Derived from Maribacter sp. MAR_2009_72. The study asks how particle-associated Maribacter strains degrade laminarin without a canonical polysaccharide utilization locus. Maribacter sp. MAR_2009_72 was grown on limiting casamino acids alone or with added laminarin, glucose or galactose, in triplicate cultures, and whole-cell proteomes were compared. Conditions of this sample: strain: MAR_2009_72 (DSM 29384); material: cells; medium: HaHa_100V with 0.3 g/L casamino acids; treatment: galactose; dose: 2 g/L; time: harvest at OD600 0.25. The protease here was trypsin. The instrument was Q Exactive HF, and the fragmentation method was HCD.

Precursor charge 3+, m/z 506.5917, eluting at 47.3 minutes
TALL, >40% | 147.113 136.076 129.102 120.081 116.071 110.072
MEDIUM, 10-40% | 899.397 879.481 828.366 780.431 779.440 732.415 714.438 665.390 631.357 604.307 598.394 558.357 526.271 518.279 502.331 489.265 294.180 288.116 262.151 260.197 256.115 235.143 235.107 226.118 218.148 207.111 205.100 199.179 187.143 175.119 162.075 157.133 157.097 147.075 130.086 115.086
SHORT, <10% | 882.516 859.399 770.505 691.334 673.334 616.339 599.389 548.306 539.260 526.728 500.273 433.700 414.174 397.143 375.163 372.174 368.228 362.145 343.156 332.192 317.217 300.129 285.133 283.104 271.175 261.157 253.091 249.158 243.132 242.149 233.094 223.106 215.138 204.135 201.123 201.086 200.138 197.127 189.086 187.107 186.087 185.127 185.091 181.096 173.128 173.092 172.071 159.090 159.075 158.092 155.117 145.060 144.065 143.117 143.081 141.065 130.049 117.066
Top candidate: NGQNPQFTLEEIK
Assignment confidence: 0.99
Modifications: none; Molecular formula: C66H104N18O23; Calculated mass: 1516.7522 Da; Share of listed intensity explained: 26%; Bond coverage: 9 of 12; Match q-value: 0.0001; Precursor neutral mass: 1516.753 Da
Ions assigned:
  147.11 y1
  260.20 y2
  518.28 y4
  631.36 y5
  732.42 y6
  879.48 y7
  172.07 b2
  300.13 b3
  414.17 b4
  129.10 y1-H2O
  130.09 y1-NH3
  500.27 y4-H2O
  283.10 b3-NH3
  397.14 b4-NH3
  120.08 imm F